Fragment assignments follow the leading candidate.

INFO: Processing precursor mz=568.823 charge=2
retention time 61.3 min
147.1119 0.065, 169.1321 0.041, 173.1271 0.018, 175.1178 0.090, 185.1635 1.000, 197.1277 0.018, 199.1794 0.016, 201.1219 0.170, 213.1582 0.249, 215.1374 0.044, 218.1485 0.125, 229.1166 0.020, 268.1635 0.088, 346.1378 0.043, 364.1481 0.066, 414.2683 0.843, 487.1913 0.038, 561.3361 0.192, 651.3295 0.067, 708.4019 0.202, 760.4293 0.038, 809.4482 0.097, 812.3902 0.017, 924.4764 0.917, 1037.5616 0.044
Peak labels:
| m/z | ion |
|---|---|
| 147.1119 | y1 |
| 169.1321 | int(PV-28) |
| 185.1635 | a2 |
| 197.1277 | int(PV) |
| 201.1219 | y2-17 |
| 213.1582 | b2 |
| 218.1485 | y2 |
| 229.1166 | int(LD) |
| 268.1635 | int(PVA) |
| 346.1378 | int(DTF-18) |
| 364.1481 | int(DTF) |
| 414.2683 | y4 |
| 561.3361 | y5 |
| 708.4019 | y6 |
| 809.4482 | y7 |
| 924.4764 | y8 |
| 1037.5616 | y9 |
Best hit: VLDTFFPVAK
Match probability: 99%
Modifications: none
Chemical formula: C56H85N11O14
Calculated monoisotopic mass: 1135.6277 Da
Share of listed intensity explained: 93%
Bonds covered: 8 of 9
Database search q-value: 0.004
Measured neutral mass: 1135.631 Da
Residues the ladder does not order: P7-V8

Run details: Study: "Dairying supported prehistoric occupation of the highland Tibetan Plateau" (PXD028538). Experimental condition: extract: SP3 protein extraction, tryptic peptides. Digestion was done with trypsin. The instrument in this experiment was Q Exactive.